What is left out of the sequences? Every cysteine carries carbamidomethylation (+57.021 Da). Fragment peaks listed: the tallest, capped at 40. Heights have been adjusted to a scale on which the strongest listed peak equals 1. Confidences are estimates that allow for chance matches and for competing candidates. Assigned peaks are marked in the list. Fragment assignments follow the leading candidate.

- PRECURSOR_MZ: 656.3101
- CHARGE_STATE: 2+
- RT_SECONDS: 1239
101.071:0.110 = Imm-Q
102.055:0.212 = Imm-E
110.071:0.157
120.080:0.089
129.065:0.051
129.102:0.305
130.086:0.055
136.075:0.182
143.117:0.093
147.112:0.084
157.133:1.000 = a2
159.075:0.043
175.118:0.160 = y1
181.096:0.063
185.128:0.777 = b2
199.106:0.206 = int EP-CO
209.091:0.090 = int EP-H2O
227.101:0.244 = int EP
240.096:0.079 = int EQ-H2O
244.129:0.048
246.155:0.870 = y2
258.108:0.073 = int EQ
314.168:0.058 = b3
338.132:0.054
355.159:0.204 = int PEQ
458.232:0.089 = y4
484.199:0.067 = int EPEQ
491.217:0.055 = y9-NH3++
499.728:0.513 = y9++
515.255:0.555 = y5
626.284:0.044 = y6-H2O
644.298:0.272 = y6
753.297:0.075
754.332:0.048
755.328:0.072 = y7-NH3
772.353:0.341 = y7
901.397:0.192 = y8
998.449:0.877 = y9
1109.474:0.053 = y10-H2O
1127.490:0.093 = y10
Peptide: ALEPEQEGPDAR
Confidence in the match: confident
Modified residues: none
Chemical formula: C54H86N16O22
Calculated mass: 1310.6103 Da
Mass error: -3.5 ppm
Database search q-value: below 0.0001
Taxon: Phaeodactylum tricornutum

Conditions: The analysed material came from Phaeodactylum tricornutum. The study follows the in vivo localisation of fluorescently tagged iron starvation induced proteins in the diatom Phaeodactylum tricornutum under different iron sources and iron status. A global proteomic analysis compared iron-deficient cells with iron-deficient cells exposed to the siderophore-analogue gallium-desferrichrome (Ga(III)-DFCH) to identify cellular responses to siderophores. Sample conditions: material: cells. Cleaved with trypsin. The experiment used Q Exactive Plus as its mass spectrometer.